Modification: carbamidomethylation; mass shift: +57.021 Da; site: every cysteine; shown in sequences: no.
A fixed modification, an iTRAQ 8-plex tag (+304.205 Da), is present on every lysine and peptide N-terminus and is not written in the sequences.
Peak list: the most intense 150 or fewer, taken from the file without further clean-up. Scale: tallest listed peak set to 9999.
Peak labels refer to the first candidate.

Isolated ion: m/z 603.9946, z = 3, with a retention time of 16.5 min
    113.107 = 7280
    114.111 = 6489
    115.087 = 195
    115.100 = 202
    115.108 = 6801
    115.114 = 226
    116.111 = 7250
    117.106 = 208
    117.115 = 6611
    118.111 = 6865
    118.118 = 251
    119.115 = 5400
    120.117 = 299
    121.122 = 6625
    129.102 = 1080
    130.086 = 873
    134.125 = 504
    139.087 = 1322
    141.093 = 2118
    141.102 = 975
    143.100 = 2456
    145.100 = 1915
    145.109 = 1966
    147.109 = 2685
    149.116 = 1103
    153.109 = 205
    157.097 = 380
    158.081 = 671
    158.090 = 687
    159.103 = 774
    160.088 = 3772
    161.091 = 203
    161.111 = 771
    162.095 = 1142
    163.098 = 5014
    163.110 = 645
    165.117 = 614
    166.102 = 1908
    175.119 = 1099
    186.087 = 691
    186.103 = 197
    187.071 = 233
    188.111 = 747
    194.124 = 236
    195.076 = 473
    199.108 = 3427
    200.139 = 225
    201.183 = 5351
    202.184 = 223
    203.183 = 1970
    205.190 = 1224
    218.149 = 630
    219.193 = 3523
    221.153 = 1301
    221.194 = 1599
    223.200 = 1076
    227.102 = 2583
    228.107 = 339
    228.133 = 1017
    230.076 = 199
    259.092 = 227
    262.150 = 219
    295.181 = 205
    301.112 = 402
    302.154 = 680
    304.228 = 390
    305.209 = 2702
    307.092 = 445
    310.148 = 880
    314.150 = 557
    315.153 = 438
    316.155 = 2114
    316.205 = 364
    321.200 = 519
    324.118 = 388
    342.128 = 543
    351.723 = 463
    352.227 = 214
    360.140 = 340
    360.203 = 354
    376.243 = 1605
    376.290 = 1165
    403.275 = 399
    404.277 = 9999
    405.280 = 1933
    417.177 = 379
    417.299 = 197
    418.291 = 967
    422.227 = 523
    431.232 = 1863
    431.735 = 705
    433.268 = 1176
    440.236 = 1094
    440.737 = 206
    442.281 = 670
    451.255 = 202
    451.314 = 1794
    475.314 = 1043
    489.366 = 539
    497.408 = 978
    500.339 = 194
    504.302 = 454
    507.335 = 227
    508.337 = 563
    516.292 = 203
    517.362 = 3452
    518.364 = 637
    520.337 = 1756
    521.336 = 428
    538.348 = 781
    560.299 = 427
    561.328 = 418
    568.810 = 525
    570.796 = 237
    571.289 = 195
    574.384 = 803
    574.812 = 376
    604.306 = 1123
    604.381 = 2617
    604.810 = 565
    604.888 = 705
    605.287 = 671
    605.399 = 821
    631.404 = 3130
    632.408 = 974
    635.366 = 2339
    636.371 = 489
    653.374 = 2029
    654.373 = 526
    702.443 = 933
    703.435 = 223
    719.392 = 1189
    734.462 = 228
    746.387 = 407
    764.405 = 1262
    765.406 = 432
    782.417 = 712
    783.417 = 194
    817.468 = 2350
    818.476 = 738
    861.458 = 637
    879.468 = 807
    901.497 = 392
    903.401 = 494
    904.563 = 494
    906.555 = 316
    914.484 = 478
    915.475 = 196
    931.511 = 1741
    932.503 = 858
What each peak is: 451.314 y1, 538.348 y2, 653.374 y3, 782.417 y4, 879.468 y5, 440.236 y5++, 404.277 b1, 517.362 b2, 631.404 b3, 702.443 b4, 817.468 b5, 931.511 b6, 520.337 y2-H2O, 635.366 y3-H2O, 764.405 y4-H2O, 861.458 y5-H2O, 431.232 y5-H2O++, 914.484 b6-NH3, 489.366 a2, 301.112 int NAD, 324.118 int PED-H2O, 342.128 int PED, 305.209 intact tag, 113.107 tag reporter, 114.111 tag reporter, 115.108 tag reporter, 115.114 tag reporter, 116.111 tag reporter, 117.106 tag reporter, 117.115 tag reporter, 118.111 tag reporter, 118.118 tag reporter, 119.115 tag reporter, 120.117 tag reporter, 121.122 tag reporter, 405.280 b1 M+1, 431.735 y5-H2O++ M+1, 440.737 y5++ M+1, 518.364 b2 M+1, 521.336 y2-H2O M+1, 632.408 b3 M+1, 636.371 y3-H2O M+1, 654.373 y3 M+1, 765.406 y4-H2O M+1, 783.417 y4 M+1, 818.476 b5 M+1
Ranked matches:
* VINADNPEDSK	confident
Modified residues: only the fixed ones | Calculated mass: 1808.9730 Da | Precursor mass error: -6.1 ppm | Share of listed intensity explained: 52% | Cleavages seen: 10 of 10 | Species: Microcystis aeruginosa | Precursor neutral mass: 1808.962 Da | Order not fixed by the main ion series: none

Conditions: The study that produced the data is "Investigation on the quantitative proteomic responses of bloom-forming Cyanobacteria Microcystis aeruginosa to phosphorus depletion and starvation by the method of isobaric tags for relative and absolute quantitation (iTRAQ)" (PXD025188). Sample organism: Microcystis aeruginosa. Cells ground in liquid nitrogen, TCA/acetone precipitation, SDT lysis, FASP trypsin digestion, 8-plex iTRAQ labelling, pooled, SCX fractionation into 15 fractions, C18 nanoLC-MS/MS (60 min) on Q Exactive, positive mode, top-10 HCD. Sample details: strain: FACHB-905; material: cells; medium: BG-11 with varied phosphorus; time: 7 days; mixed conditions: phosphorus 5.4 mg/L (2 replicates), 0.054 mg/L (3 replicates), 0 mg/L (3 replicates); fraction: SCX fraction 7. The peptides come from proteins digested with trypsin. Fragmentation by HCD; spectra measured on Q Exactive HF.